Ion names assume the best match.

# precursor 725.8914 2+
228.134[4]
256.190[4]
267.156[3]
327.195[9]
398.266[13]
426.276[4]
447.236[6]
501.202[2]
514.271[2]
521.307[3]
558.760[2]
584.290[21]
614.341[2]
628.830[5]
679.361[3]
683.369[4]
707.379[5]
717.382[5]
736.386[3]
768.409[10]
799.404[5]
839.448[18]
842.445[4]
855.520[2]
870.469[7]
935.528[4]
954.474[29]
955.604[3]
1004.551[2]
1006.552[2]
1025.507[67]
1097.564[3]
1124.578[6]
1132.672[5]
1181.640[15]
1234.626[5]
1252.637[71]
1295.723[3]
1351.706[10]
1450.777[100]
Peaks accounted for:
| m/z | ion |
|---|---|
| 447.236 | y3 |
| 584.290 | y4 |
| 768.409 | y6 |
| 839.448 | y7 |
| 954.474 | y8 |
| 1025.507 | y9 |
| 1124.578 | y10 |
| 1252.637 | y12 |
| 1351.706 | y13 |
| 683.369 | b8 |
| 1004.551 | b11 |
| 717.382 | prec-NH3^2+ |
| 1450.777 | prec |
| 228.134 | int(VAG) |
Assignment: VVAGVAN[+0.9840]ALAHKYH - almost certain, 99%
Modifications: deamidation on N7; Share of listed intensity explained: 75%; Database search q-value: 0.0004; Neutral mass: 1449.768 Da

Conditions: Derived from Homo sapiens. The sample: material: esophageal biopsy. The digest was prepared with trypsin. What were the spectra measured on? timsTOF Pro 2.